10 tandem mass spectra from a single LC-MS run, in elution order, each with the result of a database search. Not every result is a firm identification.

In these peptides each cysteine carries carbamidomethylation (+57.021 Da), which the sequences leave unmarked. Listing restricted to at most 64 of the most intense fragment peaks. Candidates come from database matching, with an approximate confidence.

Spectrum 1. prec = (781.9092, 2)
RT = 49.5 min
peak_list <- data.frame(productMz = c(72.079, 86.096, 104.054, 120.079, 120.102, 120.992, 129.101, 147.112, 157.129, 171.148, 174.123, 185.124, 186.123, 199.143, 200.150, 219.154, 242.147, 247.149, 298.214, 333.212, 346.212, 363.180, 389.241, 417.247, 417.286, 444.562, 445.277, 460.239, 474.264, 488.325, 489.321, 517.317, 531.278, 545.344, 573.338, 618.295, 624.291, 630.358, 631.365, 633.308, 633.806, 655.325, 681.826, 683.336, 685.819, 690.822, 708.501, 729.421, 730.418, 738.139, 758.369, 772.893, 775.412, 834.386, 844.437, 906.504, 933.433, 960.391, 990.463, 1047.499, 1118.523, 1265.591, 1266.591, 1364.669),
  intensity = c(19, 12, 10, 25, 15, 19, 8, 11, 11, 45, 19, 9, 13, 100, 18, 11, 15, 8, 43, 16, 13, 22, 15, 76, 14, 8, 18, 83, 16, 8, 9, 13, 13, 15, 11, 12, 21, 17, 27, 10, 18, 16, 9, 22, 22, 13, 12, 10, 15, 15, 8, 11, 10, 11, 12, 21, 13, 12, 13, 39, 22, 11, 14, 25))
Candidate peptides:
1) VVVFAGGVDTSAPDTK (secure, 99%)
Measured neutral mass: 1561.804 Da
What each peak is: 72.08 is V immonium; 120.08 is F immonium; 129.10 is y1-H2O; 147.11 is y1; 171.15 is a2; 199.14 is b2; 298.21 is b3; 346.21 is VVF internal; 417.25 is VVFA internal; 417.29 is a4; 445.28 is b4; 460.24 is y4; 531.28 is y5; 545.34 is a6; 573.34 is b6; 624.29 is y13-H2O²⁺; 630.36 is b7; 633.31 is y13²⁺; 729.42 is b8; 772.89 is precursor-H2O²⁺; 834.39 is y8; 990.46 is y10; 1047.50 is y11; 1118.52 is y12; 1265.59 is y13; 1266.59 is y13 13C; 1364.67 is y14

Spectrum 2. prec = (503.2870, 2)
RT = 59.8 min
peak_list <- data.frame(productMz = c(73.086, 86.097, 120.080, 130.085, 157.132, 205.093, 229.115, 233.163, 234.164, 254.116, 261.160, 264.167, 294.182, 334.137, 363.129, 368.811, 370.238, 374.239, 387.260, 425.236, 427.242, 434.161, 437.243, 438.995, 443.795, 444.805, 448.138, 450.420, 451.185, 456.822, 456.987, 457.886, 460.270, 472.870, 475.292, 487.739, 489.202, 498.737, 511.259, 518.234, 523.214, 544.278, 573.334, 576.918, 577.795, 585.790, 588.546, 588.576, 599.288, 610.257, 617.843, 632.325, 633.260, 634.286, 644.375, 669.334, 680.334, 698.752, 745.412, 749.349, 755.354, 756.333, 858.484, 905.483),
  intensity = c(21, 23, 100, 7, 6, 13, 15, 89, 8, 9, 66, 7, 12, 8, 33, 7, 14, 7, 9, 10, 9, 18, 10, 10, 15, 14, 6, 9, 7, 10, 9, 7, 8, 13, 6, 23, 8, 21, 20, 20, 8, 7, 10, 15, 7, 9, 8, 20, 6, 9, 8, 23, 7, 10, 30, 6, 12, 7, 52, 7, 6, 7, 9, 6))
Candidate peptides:
1) FLLENLEK (probable, 85%)
Measured neutral mass: 1004.559 Da
What each peak is: 86.10 is L/I immonium; 120.08 is F immonium; 130.09 is y1-NH3; 233.16 is a2; 261.16 is b2; 374.24 is b3; 632.33 is y5; 745.41 is y6; 858.48 is y7

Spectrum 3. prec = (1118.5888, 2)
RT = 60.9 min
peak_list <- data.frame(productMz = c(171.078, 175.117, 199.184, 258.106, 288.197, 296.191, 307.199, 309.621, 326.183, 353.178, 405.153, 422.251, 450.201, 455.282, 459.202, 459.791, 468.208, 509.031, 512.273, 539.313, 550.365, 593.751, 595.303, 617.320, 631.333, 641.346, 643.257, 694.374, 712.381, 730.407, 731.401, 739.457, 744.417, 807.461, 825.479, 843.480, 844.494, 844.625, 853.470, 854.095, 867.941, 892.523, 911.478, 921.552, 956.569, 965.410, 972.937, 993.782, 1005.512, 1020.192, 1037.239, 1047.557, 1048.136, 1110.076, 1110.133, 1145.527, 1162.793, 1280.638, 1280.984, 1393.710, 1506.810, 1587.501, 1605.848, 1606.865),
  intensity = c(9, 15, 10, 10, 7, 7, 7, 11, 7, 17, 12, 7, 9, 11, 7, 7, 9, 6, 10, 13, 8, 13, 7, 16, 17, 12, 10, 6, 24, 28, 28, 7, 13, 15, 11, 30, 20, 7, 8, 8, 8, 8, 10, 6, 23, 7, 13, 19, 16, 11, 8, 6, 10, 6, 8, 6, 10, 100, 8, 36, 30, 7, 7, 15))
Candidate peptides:
1) LISTSEVILPNSENTVGGHLR (probable, 90%)
Measured neutral mass: 2235.163 Da
What each peak is: 175.12 is y1; 199.18 is a2; 539.31 is y5; 631.33 is b6; 712.38 is b7-H2O; 730.41 is b7; 825.48 is b8-H2O; 843.48 is b8; 853.47 is y8; 911.48 is y17²⁺; 956.57 is b9; 1005.51 is y19²⁺; 1110.08 is precursor-NH3²⁺; 1280.64 is y12; 1393.71 is y13; 1506.81 is y14; 1605.85 is y15

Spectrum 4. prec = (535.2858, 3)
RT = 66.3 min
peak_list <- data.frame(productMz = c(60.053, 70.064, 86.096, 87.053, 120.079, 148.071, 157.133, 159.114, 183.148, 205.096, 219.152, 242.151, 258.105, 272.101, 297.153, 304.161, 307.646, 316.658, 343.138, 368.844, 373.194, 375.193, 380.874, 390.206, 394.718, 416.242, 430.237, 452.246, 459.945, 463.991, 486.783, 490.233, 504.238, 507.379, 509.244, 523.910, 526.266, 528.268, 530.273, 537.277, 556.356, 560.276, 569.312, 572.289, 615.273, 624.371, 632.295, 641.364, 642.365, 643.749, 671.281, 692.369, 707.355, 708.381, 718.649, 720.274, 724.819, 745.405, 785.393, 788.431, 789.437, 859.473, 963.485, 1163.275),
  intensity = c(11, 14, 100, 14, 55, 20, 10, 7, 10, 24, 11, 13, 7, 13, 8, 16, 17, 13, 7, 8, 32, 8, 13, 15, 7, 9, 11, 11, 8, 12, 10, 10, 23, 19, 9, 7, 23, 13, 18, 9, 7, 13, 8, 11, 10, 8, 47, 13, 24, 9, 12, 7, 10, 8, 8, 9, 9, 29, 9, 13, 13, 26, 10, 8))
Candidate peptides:
1) REELLFALQEAER (secure, 99%)
Measured neutral mass: 1602.836 Da
What each peak is: 86.10 is L/I immonium; 120.08 is F immonium; 242.15 is LQ internal; 304.16 is y2; 307.65 is y5-H2O²⁺; 316.66 is y5²⁺; 373.19 is y6²⁺; 375.19 is y3; 394.72 is b6²⁺; 430.24 is b7²⁺; 486.78 is b8²⁺; 504.24 is y4; 528.27 is b4; 530.27 is y9-NH3²⁺; 615.27 is y5-NH3; 632.30 is y5; 641.36 is b5; 788.43 is b6; 859.47 is b7; 963.49 is y8

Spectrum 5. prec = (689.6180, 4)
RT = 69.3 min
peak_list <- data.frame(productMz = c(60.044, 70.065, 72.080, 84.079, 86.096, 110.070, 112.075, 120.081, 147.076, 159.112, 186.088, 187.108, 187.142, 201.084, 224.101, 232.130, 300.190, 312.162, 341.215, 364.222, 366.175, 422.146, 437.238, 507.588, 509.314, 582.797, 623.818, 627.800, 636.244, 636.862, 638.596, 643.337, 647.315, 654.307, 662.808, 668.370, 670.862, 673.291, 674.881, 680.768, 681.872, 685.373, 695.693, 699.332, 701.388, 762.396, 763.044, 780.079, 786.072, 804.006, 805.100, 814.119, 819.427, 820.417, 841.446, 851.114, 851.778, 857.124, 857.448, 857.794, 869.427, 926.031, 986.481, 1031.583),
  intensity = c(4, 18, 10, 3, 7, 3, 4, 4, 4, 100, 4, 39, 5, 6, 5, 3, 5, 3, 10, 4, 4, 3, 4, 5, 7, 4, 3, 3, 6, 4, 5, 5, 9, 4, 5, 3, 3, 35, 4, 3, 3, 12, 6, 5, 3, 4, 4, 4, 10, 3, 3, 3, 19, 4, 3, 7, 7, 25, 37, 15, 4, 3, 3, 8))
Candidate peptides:
1) SVLTAEAILHYSNSHTPASGPLPAPPK (uncertain, 60%)
Measured neutral mass: 2754.443 Da
What each peak is: 60.04 is a1; 70.07 is P immonium; 72.08 is V immonium; 86.10 is L/I immonium; 110.07 is H immonium; 159.11 is a2; 187.11 is b2; 300.19 is b3; 341.22 is y3; 509.31 is y5; 643.34 is b12²⁺; 685.37 is precursor-NH3⁴⁺; 819.43 is y24³⁺; 857.12 is y25³⁺; 1031.58 is y11

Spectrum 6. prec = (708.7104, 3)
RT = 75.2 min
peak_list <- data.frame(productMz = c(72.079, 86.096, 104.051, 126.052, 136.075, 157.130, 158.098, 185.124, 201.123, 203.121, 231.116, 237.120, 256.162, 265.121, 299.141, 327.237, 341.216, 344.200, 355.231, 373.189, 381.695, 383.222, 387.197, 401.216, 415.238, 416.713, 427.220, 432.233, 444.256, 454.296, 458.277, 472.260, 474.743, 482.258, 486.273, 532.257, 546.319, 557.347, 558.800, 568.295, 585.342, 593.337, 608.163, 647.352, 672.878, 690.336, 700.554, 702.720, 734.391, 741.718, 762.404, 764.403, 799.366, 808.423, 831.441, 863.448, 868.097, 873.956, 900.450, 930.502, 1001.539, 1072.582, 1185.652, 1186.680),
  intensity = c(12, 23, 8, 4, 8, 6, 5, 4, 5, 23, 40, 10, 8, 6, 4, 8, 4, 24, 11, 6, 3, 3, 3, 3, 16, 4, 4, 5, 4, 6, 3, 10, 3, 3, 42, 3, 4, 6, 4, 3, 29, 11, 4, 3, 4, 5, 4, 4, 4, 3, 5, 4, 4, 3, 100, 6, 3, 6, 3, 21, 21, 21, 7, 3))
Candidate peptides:
1) YTLDVDLKDVVTTDALQSK (probable, 90%)
Measured neutral mass: 2123.109 Da
What each peak is: 72.08 is V immonium; 86.10 is L/I immonium; 136.08 is Y immonium; 237.12 is a2; 265.12 is b2; 373.19 is y7-NH3²⁺; 432.23 is y8²⁺; 546.32 is y5; 762.40 is y7; 863.45 is y8; 873.96 is y16²⁺; 930.50 is y17²⁺

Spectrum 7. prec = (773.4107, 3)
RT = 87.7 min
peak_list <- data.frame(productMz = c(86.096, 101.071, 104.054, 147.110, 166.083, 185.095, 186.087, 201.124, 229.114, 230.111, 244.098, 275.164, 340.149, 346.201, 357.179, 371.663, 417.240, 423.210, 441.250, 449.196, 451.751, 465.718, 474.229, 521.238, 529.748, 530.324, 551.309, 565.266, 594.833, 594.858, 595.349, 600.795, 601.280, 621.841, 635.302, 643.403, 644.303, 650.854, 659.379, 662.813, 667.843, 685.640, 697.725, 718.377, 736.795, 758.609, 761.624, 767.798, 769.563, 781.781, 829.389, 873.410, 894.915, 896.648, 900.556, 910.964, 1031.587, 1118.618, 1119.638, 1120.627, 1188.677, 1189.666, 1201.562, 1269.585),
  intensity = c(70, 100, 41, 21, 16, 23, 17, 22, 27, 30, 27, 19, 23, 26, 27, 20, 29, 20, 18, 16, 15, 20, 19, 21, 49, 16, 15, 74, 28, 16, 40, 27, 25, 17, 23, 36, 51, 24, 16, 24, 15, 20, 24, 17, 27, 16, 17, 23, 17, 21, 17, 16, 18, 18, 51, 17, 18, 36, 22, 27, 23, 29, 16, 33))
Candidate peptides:
1) SPVNTTCLGQAASMGSLLLAAGAK (probable, 90%)
Measured neutral mass: 2317.210 Da
What each peak is: 86.10 is L/I immonium; 101.07 is Q immonium; 104.05 is M immonium; 147.11 is y1; 185.10 is b2; 201.12 is y2-NH3; 230.11 is AAS internal; 417.24 is y5; 530.32 is y6; 551.31 is y12-NH3²⁺; 621.84 is y14-H2O²⁺; 643.40 is y7; 873.41 is b8; 900.56 is y10; 1031.59 is y11; 1118.62 is y12; 1189.67 is y13; 1269.59 is b13-H2O

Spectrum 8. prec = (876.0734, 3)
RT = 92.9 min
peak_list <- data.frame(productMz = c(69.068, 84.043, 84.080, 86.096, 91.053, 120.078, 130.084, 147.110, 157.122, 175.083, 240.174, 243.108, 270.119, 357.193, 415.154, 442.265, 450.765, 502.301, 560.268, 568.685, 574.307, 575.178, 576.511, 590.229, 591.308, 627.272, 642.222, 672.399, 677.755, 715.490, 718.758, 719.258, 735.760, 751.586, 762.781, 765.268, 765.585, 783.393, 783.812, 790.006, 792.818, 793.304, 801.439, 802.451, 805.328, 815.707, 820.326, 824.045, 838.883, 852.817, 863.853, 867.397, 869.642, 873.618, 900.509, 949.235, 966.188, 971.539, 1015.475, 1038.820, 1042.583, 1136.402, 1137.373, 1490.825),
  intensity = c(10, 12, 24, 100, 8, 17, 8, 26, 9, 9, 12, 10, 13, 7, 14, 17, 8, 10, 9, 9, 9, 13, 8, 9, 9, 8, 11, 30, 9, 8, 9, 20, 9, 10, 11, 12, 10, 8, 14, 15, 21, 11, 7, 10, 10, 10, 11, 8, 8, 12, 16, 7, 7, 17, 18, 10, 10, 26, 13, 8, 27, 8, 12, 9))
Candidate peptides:
1) DQGNCGSCWAFSTIAAVEGINQIK (probable, 90%)
Measured neutral mass: 2625.198 Da
What each peak is: 84.04 is E-H2O immonium; 84.08 is K-NH3 immonium; 86.10 is L/I immonium; 120.08 is F immonium; 130.08 is y1-NH3; 147.11 is y1; 415.15 is b4; 450.77 is y8²⁺; 502.30 is y4; 575.18 is b5; 672.40 is y6; 801.44 is y7; 900.51 is y8; 971.54 is y9; 1042.58 is y10; 1136.40 is b10; 1490.83 is y14

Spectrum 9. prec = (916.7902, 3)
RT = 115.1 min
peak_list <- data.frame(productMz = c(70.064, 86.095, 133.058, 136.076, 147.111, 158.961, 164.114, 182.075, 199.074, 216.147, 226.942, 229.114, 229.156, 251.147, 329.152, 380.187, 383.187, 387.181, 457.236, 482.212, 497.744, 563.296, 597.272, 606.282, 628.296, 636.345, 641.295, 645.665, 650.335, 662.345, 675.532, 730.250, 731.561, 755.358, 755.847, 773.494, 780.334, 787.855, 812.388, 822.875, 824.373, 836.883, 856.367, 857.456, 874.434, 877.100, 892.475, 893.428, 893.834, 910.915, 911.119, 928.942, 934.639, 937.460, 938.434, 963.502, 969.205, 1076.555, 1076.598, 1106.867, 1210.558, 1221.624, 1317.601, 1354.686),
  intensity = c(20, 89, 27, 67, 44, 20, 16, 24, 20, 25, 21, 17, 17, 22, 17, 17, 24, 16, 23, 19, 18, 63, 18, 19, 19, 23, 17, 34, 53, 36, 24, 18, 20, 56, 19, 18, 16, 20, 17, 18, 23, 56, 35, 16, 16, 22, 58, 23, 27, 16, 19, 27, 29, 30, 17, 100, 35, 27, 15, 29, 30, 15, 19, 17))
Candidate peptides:
1) IHESLDELGTDLADYIAELSETSVK (secure, 99%)
Measured neutral mass: 2747.349 Da
What each peak is: 86.10 is L/I immonium; 136.08 is Y immonium; 147.11 is y1; 229.16 is y2-NH3; 251.15 is b2; 380.19 is b3; 497.74 is b9²⁺; 563.30 is y5; 650.34 is y6; 755.36 is b14²⁺; 824.37 is b7; 836.88 is b15²⁺; 892.48 is y8; 893.43 is b16²⁺; 911.12 is precursor-NH3³⁺; 928.94 is b17²⁺; 937.46 is b8; 963.50 is y9; 1076.60 is y10; 1210.56 is b11; 1221.62 is y11-H2O; 1354.69 is y12

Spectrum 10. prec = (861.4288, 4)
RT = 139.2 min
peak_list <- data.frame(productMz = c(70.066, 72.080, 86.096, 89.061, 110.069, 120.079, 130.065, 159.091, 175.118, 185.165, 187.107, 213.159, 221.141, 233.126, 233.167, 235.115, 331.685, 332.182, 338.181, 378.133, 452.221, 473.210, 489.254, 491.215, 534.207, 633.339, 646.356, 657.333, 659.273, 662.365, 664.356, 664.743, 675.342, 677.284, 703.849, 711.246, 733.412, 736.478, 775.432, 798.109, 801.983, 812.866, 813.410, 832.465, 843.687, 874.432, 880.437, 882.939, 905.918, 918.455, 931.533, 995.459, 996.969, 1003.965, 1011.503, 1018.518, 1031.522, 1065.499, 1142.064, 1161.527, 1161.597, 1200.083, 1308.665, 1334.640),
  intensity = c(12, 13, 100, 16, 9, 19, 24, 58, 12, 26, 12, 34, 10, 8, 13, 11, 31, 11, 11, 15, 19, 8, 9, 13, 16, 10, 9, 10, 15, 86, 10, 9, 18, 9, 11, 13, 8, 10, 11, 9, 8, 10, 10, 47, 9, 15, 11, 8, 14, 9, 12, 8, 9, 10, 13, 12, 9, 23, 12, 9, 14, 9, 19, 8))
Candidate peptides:
1) VLDFLSFHPESMLTFAWLFDDVGIPINYR (probable, 90%)
Measured neutral mass: 3441.686 Da
What each peak is: 70.07 is P immonium; 72.08 is V immonium; 86.10 is L/I immonium; 110.07 is H immonium; 120.08 is F immonium; 159.09 is W immonium; 175.12 is y1; 185.17 is a2; 213.16 is b2; 331.69 is y5²⁺; 338.18 is y2; 452.22 is y3; 491.22 is LFDD internal; 662.37 is y5; 775.43 is y6; 832.47 is y7; 874.43 is y22³⁺; 882.94 is b15²⁺; 918.46 is b16²⁺; 931.53 is y8; 1011.50 is b17²⁺; 1161.60 is y10; 1308.67 is y11; 1334.64 is b23²⁺

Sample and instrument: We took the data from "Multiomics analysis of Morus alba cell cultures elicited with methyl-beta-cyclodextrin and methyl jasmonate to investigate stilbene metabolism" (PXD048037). The sample analysed here came from Morus alba. Sample conditions: material: suspension culture cells; extract: total protein, phenol extraction, tryptic digest; time: 24 h. Peptides were produced with trypsin as the protease. How were the spectra acquired? On 6550 iFunnel Q-TOF LC/MS, using CID.